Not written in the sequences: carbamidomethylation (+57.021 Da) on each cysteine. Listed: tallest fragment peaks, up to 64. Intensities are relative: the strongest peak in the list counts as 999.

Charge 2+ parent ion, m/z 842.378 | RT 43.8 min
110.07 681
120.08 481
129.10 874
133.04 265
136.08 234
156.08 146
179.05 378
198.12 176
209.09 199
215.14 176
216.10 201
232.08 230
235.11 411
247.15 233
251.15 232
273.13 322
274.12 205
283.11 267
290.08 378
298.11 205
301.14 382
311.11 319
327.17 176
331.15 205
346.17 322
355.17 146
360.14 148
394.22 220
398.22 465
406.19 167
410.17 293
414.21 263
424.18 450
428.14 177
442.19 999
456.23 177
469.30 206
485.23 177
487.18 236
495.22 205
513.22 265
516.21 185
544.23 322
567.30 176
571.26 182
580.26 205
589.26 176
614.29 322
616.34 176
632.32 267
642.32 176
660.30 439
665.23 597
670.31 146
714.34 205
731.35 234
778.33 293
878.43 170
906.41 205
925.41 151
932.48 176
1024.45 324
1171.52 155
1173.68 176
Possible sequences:
#1 [Gln->pyro-Glu]-QSKDAFVFLHYGEC, very strong
Mods: cyclisation to pyroglutamate on the N-terminus
Formula: C77H106N18O23S
Calculated monoisotopic mass: 1682.7399 Da
Backbone bonds with an ion: 7 of 13
Species: Oryctolagus cuniculus
Neutral mass: 1682.741 Da
Labelled peaks:
| m/z | ion |
|---|---|
| 110.07 | H immonium |
| 120.08 | F immonium |
| 133.04 | C(cam) immonium |
| 136.08 | Y immonium |
| 179.05 | y1 |
| 290.08 | y2-H2O |
| 327.17 | b3 |
| 414.21 | int LHY |
| 424.18 | b4-H2O |
| 442.19 | b4 |
| 495.22 | b5-H2O |
| 513.22 | b5 |
| 660.30 | b6 |
| 665.23 | y5 |
| 670.31 | y11-H2O 2+ |
| 778.33 | y6 |
| 1024.45 | y8 |
| 1171.52 | y9 |

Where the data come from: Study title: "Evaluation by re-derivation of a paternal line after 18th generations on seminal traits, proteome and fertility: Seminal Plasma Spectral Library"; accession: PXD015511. The sample under study is from Oryctolagus cuniculus. Conditions of this sample: strain: paternal line R; material: seminal plasma; extract: 1D SDS-PAGE gel slices, in-gel trypsin digest. The proteins had been digested by trypsin. Spectra were acquired on TripleTOF 5600.